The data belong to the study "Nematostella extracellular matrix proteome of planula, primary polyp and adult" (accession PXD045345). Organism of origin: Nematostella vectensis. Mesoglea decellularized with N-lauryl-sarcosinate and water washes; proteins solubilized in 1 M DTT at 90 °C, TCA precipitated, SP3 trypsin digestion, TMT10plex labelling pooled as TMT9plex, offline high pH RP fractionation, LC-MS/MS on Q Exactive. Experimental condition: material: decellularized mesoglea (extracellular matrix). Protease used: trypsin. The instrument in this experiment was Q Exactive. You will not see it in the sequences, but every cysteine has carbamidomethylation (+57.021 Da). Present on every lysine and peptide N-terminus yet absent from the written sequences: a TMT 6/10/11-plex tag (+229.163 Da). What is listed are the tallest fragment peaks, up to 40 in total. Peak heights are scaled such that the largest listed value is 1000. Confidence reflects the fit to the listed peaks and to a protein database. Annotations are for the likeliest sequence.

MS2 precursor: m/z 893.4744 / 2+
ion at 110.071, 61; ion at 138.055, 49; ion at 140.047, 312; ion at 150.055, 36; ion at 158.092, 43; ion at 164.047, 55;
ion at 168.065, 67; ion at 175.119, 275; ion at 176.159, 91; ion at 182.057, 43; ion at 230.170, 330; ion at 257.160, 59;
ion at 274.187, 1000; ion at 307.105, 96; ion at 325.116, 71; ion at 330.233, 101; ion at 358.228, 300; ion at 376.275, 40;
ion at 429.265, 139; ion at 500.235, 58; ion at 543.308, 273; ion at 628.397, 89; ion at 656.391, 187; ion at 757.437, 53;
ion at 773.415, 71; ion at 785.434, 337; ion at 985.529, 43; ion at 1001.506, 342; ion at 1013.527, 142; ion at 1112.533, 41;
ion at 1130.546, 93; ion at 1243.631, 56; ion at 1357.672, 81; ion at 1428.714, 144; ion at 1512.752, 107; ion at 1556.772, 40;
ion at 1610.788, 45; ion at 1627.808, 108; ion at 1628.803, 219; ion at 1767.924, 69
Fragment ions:
274.187,y2
1001.506,y9
785.434,b5
230.170,intact tag
358.228,b1
175.119,y1
543.308,b3
656.391,b4
1428.714,y13
1013.527,b7
429.265,b2
1512.752,b12
330.233,a1
1130.546,y10
628.397,a4
1357.672,y12
773.415,y7
257.160,y2-NH3
500.235,internal PSLSD
1243.631,y11
757.437,a5
158.092,y1-NH3
985.529,a7
1112.533,y10-H2O
Likeliest peptide: QANIEPMPSLSDVR
Estimated confidence: 0.99
Mods: only the fixed ones
Matched intensity: 76%
Cleavages seen: 8 of 13
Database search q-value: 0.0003
Taxon: Nematostella vectensis
Measured neutral mass: 1784.934 Da
Residues the ladder does not order: P6-M7, P8-D12